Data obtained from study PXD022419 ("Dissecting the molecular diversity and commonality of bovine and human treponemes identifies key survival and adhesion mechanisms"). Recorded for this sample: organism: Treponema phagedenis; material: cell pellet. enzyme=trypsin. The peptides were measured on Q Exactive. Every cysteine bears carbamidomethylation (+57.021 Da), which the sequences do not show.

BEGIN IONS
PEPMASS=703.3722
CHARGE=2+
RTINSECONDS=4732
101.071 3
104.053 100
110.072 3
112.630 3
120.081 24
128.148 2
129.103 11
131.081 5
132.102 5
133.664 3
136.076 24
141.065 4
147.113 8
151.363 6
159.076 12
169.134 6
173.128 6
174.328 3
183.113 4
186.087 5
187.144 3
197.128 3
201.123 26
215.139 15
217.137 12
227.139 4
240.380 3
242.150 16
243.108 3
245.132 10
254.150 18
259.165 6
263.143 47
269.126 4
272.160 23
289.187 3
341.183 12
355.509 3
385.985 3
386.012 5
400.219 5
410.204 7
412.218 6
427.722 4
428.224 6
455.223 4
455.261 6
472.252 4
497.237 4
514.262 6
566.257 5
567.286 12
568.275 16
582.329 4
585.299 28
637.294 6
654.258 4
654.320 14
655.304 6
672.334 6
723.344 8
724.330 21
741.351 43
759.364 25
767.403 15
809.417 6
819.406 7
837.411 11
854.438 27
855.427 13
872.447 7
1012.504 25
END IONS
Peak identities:
132.10	y1
263.14	y2
159.08	b2
272.16	b3
400.22	b4
514.26	b5
585.30	b6
672.33	b7
759.36	b8
872.45	b9
245.13	y2-H2O
141.07	b2-H2O
254.15	b3-H2O
497.24	b5-NH3
567.29	b6-H2O
568.28	b6-NH3
654.32	b7-H2O
655.30	b7-NH3
741.35	b8-H2O
854.44	b9-H2O
855.43	b9-NH3
1012.50	b11-H2O
131.08	a2
173.13	internal SI-CO
183.11	internal SI-H2O
186.09	internal NA
201.12	internal SI
242.15	internal LQ
243.11	internal QN
101.07	Q immonium
104.05	M immonium
Plausible peptides:
  SALQNASSIASLML (high, 99%)
Formula: C59H104N16O21S
Theoretical neutral mass: 1404.7283 Da
Error: +1.1 ppm
Protein: Chaperonin GroEL (groL, A0A0B7GQ81)
Protein positions: 502-515
Peptide ends: one end was not made by the enzyme
Residues the ladder does not order: S1-A2, A10-L12